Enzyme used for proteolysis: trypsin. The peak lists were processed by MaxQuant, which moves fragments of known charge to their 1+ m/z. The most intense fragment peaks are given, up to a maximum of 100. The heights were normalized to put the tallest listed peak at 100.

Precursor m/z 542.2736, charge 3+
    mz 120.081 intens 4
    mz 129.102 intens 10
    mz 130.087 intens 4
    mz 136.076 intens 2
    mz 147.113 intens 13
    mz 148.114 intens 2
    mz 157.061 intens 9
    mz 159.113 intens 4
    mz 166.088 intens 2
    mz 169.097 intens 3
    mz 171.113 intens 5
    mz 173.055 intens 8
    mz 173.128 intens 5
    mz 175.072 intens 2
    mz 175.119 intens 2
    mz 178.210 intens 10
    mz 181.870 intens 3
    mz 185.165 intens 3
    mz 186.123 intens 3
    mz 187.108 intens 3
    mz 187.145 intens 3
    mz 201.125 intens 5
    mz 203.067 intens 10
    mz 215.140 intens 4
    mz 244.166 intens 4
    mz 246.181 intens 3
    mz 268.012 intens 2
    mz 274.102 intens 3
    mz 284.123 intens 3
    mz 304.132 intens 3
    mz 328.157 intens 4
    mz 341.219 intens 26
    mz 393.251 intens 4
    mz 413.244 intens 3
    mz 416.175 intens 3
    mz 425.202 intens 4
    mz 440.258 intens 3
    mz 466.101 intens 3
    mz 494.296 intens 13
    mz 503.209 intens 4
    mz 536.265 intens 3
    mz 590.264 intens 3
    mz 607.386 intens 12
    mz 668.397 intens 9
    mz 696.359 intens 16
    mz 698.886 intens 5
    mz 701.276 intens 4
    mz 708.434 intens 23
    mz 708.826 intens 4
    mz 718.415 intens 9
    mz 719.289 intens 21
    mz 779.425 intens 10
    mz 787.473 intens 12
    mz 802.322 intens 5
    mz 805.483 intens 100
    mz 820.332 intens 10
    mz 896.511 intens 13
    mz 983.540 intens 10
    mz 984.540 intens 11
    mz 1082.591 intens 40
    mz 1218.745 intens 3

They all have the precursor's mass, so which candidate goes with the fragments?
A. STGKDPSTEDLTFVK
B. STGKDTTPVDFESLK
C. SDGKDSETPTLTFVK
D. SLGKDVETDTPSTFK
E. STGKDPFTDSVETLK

Candidate C, SDGKDSETPTLTFVK. The counts of b and y ions that match are 5 for A, 1 for B, 11 for C, 2 for D and 1 for E.

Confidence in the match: 0.99
Ion assignments:
m/z 120.081: imm F
m/z 129.102: y1-H2O
m/z 130.087: y1-NH3
m/z 147.113: y1
m/z 148.114: y1+i
m/z 173.055: internal DG
m/z 175.072: a2
m/z 186.123: internal GK
m/z 187.145: internal TL-CO
m/z 203.067: b2
m/z 215.140: internal TL
m/z 246.181: y2
m/z 393.251: y3
m/z 416.175: internal DGKD
m/z 494.296: y4
m/z 503.209: b5
m/z 536.265: precursor-H2O(3+)
m/z 607.386: y5
m/z 701.276: b7-H2O
m/z 708.434: y6
m/z 719.289: b7
m/z 787.473: y7-H2O
m/z 802.322: b8-H2O
m/z 805.483: y7
m/z 820.332: b8